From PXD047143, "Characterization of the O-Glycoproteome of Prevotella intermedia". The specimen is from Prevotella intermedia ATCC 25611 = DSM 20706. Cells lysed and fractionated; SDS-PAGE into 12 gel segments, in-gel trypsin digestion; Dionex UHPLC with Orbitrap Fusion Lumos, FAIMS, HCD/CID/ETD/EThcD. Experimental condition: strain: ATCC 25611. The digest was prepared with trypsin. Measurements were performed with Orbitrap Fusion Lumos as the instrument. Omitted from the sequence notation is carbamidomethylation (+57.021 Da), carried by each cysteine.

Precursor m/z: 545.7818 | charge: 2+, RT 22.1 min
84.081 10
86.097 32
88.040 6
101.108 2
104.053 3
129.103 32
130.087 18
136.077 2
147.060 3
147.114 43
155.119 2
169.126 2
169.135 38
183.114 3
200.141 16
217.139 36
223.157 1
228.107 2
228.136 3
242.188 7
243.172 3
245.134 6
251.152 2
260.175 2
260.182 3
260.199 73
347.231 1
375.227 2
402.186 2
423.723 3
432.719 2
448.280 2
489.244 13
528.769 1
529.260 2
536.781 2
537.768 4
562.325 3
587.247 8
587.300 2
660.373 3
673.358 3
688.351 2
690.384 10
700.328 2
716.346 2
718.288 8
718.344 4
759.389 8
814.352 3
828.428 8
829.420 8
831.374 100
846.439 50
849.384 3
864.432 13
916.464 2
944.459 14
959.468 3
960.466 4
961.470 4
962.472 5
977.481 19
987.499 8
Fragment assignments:
831.374 b7
260.199 y2
846.439 y7
147.114 y1
217.139 a2
129.103 y1-H2O
86.097 immonium L/I
977.481 y8
130.087 y1-NH3
944.459 b8
489.244 y8 2+
84.081 immonium K-NH3
829.420 y7-NH3
828.428 y7-H2O
242.188 y2-H2O
245.134 b2
88.040 immonium D
962.472 y8-H2O M+3
961.470 y8-H2O M+2
960.466 y8-H2O M+1
423.723 y7 2+
959.468 y8-H2O
660.373 y5
814.352 b7-NH3
104.053 immonium M
243.172 y2-NH3
688.351 a6
916.464 a8
587.300 b5
536.781 precursor-H2O 2+
716.346 b6
101.108 immonium K
375.227 y3
Putative IDs:
#1 LMGEREDLK | firm, 99%
PTMs: none; Molecular formula: C45H79N13O16S; Monoisotopic mass: 1089.5488 Da; Error: +0.2 ppm; Explained intensity: 76%; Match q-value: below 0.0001; Precursor neutral mass: 1089.549 Da